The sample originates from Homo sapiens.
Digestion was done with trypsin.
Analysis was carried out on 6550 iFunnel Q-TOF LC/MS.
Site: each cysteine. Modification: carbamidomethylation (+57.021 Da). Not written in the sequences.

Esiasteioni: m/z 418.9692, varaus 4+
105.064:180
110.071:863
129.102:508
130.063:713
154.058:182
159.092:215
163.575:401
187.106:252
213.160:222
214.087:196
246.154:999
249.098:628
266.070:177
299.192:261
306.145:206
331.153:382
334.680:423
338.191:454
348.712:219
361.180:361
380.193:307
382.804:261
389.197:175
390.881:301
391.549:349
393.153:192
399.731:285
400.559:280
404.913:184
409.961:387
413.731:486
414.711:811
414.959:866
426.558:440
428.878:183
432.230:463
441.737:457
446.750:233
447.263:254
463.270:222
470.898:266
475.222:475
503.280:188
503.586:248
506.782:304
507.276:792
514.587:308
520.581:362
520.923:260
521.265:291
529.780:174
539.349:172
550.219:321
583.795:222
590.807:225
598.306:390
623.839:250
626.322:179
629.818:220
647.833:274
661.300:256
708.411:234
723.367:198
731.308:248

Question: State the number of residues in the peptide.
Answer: 14 residues in total.

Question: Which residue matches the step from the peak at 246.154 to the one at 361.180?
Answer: For a gap of 115.026, the match is aspartate (D), with residue mass 115.027.

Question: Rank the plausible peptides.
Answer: LEHPVLHVSWNDAR
Estimated confidence: 0.99
Close rivals: none found

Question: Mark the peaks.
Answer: 246.154 is y2, 414.959 is parent-NH3 4+ M+1, 110.071 is immonium H, 414.711 is parent-NH3 4+, 413.731 is b7 2+, 475.222 is y4, 338.191 is b9 3+, 331.153 is y5 2+, 361.180 is y3, 380.193 is b3, 506.782 is b9 2+, 647.833 is b11-H2O 2+, 661.300 is y5, 731.308 is y6-NH3, 590.807 is b10-H2O 2+, 463.270 is b8 2+, 159.092 is immonium W

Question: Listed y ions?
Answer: y2, y3, y4 and y5.